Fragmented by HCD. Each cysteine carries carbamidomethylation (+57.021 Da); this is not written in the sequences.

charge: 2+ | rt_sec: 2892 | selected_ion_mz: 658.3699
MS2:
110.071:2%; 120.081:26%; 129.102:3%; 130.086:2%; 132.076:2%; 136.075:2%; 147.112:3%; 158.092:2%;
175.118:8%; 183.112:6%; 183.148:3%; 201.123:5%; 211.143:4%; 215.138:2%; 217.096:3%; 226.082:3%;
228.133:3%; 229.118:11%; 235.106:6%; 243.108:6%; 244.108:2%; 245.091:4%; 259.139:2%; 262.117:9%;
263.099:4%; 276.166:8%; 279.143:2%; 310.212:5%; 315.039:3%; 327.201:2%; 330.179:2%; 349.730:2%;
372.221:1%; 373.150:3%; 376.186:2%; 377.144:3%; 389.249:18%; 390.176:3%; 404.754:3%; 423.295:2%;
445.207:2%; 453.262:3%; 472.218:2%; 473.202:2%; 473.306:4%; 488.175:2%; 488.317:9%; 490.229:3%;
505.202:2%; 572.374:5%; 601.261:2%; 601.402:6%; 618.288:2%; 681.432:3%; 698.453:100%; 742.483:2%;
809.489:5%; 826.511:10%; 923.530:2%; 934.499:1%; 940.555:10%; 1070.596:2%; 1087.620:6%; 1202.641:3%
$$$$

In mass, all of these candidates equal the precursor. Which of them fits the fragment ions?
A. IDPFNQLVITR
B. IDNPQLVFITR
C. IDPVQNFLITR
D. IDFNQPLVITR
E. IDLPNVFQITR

D
Matched b and y ions by option: 8 for A, 6 for B, 6 for C, 15 for D and 6 for E.

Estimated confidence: confident
Interpreted peaks: 120.081 is imm. F, 158.092 is y1-NH3, 175.118 is y1, 183.148 is PL-CO internal, 201.123 is a2, 211.143 is PL internal, 215.138 is IT internal, 229.118 is b2, 235.106 is DF-CO internal, 243.108 is NQ internal, 259.139 is y2-NH3, 262.117 is FN internal, 263.099 is DF internal, 276.166 is y2, 310.212 is PLV internal, 349.730 is y6++, 372.221 is y3-NH3, 376.186 is b3, 377.144 is DFN internal, 389.249 is y3, 390.176 is FNQ internal, 404.754 is y7-H2O++, 423.295 is PLVI internal, 472.218 is b4-H2O, 473.202 is b4-NH3, 488.317 is y4, 490.229 is b4, 505.202 is DFNQ internal, 601.261 is b5-NH3, 601.402 is y5, 618.288 is b5, 681.432 is y6-NH3, 698.453 is y6, 809.489 is y7-NH3, 826.511 is y7, 923.530 is y8-NH3, 940.555 is y8, 1070.596 is y9-NH3, 1087.620 is y9, 1202.641 is y10